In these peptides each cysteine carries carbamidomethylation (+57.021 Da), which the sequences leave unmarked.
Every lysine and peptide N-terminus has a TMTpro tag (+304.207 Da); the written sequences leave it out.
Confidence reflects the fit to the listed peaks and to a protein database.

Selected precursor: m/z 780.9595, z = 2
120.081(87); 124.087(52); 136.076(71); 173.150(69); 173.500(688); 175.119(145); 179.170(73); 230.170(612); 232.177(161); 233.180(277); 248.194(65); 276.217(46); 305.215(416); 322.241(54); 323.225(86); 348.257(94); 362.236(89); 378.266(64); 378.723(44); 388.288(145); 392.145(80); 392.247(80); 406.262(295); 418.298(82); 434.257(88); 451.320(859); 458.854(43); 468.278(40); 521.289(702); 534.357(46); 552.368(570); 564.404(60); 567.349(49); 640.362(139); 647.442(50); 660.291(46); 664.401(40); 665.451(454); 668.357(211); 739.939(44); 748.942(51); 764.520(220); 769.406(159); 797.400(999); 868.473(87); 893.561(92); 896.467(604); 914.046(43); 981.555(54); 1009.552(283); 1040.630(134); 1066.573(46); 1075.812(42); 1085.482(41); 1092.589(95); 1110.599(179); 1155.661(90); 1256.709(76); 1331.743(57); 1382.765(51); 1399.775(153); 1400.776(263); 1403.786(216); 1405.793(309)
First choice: TDFEVLTK
Certainty: 99%
Lower-ranked matches: none found
Monoisotopic mass: 1559.9056 Da
Error: -0.7 ppm
Intensity explained: 60%
Bonds covered: 7 of 7
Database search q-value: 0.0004
Protein: Dual specificity mitogen-activated protein kinase kinase 7 (Map2k7, Q4KSH7)
Protein positions: 327-334
Taxon: Rattus norvegicus
Marked peaks: 120.081 -> imm F | 305.215 -> tag ion | 378.266 -> a1 | 392.145 -> int. DFE | 406.262 -> b1 | 451.320 -> y1 | 521.289 -> b2 | 534.357 -> y2-H2O | 552.368 -> y2 | 640.362 -> a3 | 647.442 -> y3-H2O | 665.451 -> y3 | 668.357 -> b3 | 764.520 -> y4 | 769.406 -> a4 | 797.400 -> b4 | 868.473 -> a5 | 893.561 -> y5 | 896.467 -> b5 | 981.555 -> a6 | 1009.552 -> b6 | 1040.630 -> y6 | 1092.589 -> b7-H2O | 1110.599 -> b7 | 1155.661 -> y7

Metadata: organism=Rattus norvegicus. Sample details: material: whole brain. Digested with trypsin. These are HCD spectra acquired on Orbitrap Fusion.